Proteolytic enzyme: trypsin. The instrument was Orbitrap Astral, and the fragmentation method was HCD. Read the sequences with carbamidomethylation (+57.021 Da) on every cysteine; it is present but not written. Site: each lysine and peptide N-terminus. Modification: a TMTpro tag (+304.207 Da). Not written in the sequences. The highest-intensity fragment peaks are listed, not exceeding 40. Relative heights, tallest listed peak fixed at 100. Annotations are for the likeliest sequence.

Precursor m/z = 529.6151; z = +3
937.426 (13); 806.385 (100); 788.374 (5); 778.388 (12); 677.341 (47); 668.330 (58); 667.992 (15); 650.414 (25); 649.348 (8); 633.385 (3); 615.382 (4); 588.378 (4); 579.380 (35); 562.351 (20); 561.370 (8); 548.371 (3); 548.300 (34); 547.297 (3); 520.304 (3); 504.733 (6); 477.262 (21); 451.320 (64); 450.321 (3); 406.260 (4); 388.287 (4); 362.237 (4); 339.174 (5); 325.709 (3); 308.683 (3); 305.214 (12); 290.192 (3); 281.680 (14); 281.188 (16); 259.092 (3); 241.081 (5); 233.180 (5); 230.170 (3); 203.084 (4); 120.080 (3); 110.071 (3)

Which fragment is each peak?
451.32 (y1) | 579.38 (y2) | 290.19 (y2^2) | 650.41 (y3) | 325.71 (y3^2) | 362.24 (b1) | 477.26 (b2) | 548.30 (b3) | 677.34 (b4) | 806.39 (b5) | 937.43 (b6) | 561.37 (y2-H2O) | 562.35 (y2-NH3) | 281.68 (y2-NH3^2) | 633.39 (y3-NH3) | 788.37 (b5-H2O) | 520.30 (a3) | 649.35 (a4) | 778.39 (a5) | 203.08 (int. MA) | 241.08 (int. EE-H2O) | 259.09 (int. EE) | 305.21 (intact tag)

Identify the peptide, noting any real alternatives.
GDAEEMAQK, 99%

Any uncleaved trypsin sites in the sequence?
None.

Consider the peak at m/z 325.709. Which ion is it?
The m/z 325.709 peak is y3^2, meaning the last 3 residues (AQK), charge 2+.

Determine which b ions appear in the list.
b1, b2, b3, b4, b5 and b6.